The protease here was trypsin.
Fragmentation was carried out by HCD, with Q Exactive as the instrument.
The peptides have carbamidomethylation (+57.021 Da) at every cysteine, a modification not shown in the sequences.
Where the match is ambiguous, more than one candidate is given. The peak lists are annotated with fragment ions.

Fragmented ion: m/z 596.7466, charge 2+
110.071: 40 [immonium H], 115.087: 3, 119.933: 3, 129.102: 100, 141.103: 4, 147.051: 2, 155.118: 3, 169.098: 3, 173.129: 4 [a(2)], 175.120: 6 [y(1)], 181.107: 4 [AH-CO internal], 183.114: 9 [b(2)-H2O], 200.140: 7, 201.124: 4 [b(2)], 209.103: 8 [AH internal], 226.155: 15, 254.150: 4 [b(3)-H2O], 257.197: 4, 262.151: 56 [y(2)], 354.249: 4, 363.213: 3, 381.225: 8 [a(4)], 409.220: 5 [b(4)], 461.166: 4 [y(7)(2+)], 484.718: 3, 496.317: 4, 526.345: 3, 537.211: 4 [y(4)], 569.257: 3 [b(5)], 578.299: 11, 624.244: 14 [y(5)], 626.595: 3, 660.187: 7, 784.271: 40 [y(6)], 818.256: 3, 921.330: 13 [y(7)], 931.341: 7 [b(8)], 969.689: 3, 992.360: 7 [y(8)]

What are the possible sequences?
LSAHCSCDSR (confident)

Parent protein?
Transforming growth factor beta-1 proprotein (TGFB1, P01137), residues 219 to 228.

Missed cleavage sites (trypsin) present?
None present.